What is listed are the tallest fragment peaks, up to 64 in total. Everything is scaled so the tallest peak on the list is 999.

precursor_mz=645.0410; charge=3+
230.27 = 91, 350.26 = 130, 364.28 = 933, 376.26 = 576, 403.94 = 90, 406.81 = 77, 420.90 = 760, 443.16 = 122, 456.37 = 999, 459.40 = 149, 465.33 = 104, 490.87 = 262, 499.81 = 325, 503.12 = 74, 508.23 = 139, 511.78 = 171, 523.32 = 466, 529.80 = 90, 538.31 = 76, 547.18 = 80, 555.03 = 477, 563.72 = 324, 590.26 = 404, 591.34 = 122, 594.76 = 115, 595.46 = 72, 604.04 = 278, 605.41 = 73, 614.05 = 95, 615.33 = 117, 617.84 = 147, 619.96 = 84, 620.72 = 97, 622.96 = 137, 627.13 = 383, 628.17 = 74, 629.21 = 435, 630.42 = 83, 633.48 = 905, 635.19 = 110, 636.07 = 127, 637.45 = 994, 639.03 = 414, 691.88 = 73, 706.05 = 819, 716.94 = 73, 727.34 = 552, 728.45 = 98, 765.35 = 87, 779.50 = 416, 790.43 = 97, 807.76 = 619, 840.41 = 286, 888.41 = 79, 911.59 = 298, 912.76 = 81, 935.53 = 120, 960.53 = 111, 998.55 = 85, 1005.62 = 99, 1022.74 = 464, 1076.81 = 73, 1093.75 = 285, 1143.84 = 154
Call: (tmt)-NVFHIASQK(ac)NFK(tmt)
Confidence in the match: firm
Modified residues: a TMT 6/10/11-plex tag on the N-terminus, acetylation on K9 and a TMT 6/10/11-plex tag on K12; Chemical formula: C84[13C]8H143N21[15N]2O22; Calculated mass: 1932.0987 Da; Mass error: +1.3 ppm; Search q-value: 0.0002; From protein: Ribosomal biogenesis factor (RBIS, Q8N0T1); Location: 13-24; Protein's organism: Homo sapiens; Order not fixed by the main ion series: N1-V2
Assigned peaks: 364.28 = b(4)^2, 376.26 = y(1), 420.90 = b(5)^2, 443.16 = b(2), 456.37 = b(6)^2, 490.87 = b(7)-H2O^2, 499.81 = b(7)^2, 511.78 = y(6)^2, 523.32 = y(2), 538.31 = y(7)-H2O^2, 547.18 = y(7)^2, 555.03 = b(8)-H2O^2, 563.72 = b(8)^2, 590.26 = b(3), 591.34 = b(3) 13C, 604.04 = y(8)^2, 637.45 = y(3), 639.03 = precursor-H2O^3, 706.05 = b(10)^2, 727.34 = b(4), 728.45 = b(4) 13C, 779.50 = b(11)^2, 790.43 = y(4)-NH3, 807.76 = y(4), 840.41 = b(5), 911.59 = b(6), 912.76 = b(6) 13C, 935.53 = y(5), 998.55 = b(7), 1005.62 = y(6)-NH3, 1022.74 = y(6), 1093.75 = y(7)

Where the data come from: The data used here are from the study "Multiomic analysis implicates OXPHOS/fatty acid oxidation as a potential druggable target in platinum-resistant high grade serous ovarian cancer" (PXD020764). Species: Homo sapiens. Conditions of this sample: material: cells; health: high grade serous ovarian cancer; extract: acetyl-lysine peptide enrichment (acetylome); multiplexed conditions: cell line pairs (platinum-sensitive and resistant), carboplatin 8 h, 24 h or vehicle, plus bridge channel. The peptides result from digestion with trypsin. Which instrument and fragmentation? Orbitrap Fusion and CID. Fragments were measured at unit resolution, so match them within 0.5 m/z.